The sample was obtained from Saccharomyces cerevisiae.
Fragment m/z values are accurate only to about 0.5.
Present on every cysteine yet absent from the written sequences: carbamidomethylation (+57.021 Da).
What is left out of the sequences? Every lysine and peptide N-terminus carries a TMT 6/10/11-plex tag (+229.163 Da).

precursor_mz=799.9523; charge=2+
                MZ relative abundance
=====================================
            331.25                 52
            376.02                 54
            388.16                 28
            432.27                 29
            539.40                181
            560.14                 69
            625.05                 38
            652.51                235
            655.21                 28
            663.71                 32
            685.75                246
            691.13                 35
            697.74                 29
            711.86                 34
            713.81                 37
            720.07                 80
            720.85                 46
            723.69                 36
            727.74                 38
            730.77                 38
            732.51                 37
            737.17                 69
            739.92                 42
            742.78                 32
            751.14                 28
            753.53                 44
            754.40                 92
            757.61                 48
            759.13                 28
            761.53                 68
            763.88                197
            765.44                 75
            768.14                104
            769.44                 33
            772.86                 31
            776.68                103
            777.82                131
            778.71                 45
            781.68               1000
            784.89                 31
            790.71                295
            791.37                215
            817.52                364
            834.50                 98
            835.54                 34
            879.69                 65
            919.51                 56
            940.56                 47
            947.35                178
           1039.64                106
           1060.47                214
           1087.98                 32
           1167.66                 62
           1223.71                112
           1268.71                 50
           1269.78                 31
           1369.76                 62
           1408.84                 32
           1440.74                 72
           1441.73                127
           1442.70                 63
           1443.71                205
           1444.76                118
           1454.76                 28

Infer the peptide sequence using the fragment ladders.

Precursor m/z 799.9523, charge 2+, neutral mass 1597.890 Da.

From the C-terminus, the y series, with water plus one proton (19.018) as its origin:
y2 539.40: +520.38 = a gap that could be K(+229.16) + Y
y3 652.51: +113.11 = L/I
y4 765.44: +112.93 = L/I
y5 879.69: +114.25 = N
y6 1039.64: +159.95 = C(+57.02)
y7 1167.66: +128.02 = Q
y8 1268.71: +101.05 = T
How far from the last y ion to MH+? 330.19 = T with the terminal +229.16

b ladder (N-terminus first), start = proton (1.007):
b1 331.25: +330.24 = T with the terminal +229.16
b2 432.27: +101.02 = T
b3 560.14: +127.87 = Q
b5 834.50: +274.36 = a gap that could be C(+57.02) + N, or H + H
b6 947.35: +112.85 = L/I
b7 1060.47: +113.12 = L/I
b8 1223.71: +163.24 = Y
How far from the last b ion to MH+ minus water? 357.18 = K(+229.16)

The sequence assigned to this spectrum is TTQCNILYK, and its computed mass is 1597.890 Da. Caveat: nothing in these steps tells L from I.

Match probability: 99%
Ion assignments:
| m/z | ion |
|---|---|
| 539.40 | y2+ |
| 652.51 | y3+ |
| 765.44 | y4+ |
| 879.69 | y5+ |
| 1039.64 | y6+ |
| 1167.66 | y7+ |
| 1268.71 | y8+ |
| 331.25 | b1+ |
| 432.27 | b2+ |
| 560.14 | b3+ |
| 834.50 | b5+ |
| 947.35 | b6+ |
| 1060.47 | b7+ |
| 1223.71 | b8+ |
| 817.52 | b5-NH3+ |
| 919.51 | a6+ |
| 790.71 | parent-H2O++ |
| 835.54 | b5+ 13C |
| 1269.78 | y8+ 13C |